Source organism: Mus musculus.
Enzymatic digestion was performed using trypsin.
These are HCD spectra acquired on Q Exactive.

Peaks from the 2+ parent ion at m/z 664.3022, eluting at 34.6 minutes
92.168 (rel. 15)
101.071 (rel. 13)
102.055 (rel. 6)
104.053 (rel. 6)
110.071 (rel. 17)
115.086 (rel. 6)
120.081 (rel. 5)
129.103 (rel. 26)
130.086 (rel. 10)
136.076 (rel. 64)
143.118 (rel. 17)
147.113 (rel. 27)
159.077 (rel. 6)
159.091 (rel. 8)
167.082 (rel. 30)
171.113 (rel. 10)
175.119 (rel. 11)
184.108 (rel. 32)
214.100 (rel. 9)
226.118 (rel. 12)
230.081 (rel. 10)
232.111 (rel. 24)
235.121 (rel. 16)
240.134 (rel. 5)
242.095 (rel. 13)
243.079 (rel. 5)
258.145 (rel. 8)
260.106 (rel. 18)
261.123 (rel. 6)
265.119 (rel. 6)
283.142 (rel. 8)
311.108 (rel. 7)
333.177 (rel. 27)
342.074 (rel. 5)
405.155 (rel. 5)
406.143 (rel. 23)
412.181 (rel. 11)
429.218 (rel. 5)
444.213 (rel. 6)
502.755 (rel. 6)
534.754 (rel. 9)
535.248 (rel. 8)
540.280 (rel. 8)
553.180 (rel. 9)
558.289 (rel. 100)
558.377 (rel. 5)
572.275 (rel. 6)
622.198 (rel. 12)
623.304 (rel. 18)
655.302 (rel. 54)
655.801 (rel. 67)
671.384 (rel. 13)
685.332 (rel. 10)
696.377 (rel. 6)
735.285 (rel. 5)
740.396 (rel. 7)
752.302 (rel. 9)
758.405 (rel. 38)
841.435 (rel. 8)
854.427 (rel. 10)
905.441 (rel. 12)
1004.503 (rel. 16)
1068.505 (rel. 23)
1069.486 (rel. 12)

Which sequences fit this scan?
QMYM[Oxidation]SLPQGEK (very strong)

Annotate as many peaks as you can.
y1 +K: 147.113
y3 +GE: 333.177
y5 +PQ: 558.289
y7 +SL: 758.405
y8 +M[Oxidation]: 905.441
y9 +Y: 1068.505
y9^2: 534.754
b2 +QM: 260.106
y1-H2O: 129.103
y1-NH3: 130.086
y2-H2O: 258.145
y4-NH3: 444.213
y5-H2O: 540.280
y7-H2O: 740.396
y9-CH4SO: 1004.503
y9-CH4SO^2: 502.755
b2-H2O: 242.095
b2-NH3: 243.079
b3-NH3: 406.143
b4-NH3: 553.180
a1: 101.071
a2: 232.111
parent-H2O^2: 655.302
internal PQ: 226.118
internal PQG: 283.142
internal YM[Oxidation]: 311.108
internal PQGE: 412.181
immonium E: 102.055
immonium M: 104.053
immonium Y: 136.076
parent-H2O^2 13C: 655.801

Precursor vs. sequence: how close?
theoretical_mz=664.3047; error=-3.7 ppm.

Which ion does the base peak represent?
m/z 558.289, ion y5, the last 5 residues (PQGEK), charge 1+.